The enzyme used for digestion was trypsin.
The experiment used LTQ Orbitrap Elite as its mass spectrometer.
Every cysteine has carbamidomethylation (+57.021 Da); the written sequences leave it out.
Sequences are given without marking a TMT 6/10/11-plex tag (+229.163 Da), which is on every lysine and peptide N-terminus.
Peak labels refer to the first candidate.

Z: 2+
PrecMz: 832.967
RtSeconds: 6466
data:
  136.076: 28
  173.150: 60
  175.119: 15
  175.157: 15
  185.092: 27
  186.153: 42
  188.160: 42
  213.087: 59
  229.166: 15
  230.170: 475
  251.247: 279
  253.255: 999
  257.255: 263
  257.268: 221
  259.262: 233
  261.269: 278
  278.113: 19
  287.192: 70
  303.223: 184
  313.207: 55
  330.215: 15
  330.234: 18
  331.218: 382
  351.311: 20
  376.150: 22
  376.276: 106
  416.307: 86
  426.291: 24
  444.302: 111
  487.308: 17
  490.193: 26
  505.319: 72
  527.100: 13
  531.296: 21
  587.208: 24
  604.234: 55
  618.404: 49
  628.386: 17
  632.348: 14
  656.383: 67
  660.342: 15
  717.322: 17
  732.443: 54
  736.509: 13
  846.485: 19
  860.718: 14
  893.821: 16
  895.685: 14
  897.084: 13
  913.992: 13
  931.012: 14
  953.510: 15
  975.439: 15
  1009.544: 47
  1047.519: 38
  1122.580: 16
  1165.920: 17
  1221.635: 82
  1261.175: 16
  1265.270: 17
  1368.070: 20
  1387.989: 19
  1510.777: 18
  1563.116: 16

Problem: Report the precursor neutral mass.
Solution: Multiplying (m/z − 1.00728) by 2 gives a neutral mass of 1663.919 Da.

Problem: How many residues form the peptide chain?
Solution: Its length is 10 residues.

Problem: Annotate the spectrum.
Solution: 376.276 y1 +K, 505.319 y2 +E, 618.404 y3 +I, 732.443 y4 +N, 846.485 y5 +N, 1009.544 y6 +Y, 1221.635 y8 +PD, 331.218 b1 +T, 444.302 b2 +I, 656.383 b4 +PD, 1047.519 b7 +YNN, 487.308 y2-H2O, 426.291 b2-H2O, 303.223 a1, 416.307 a2, 628.386 a4, 376.150 int(PDY), 490.193 int(PDYN), 604.234 int(PDYNN), 717.322 int(PDYNNI), 136.076 Y immonium, 230.170 whole tag

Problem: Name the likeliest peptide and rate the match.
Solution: TIPDYNNIEK (0.99)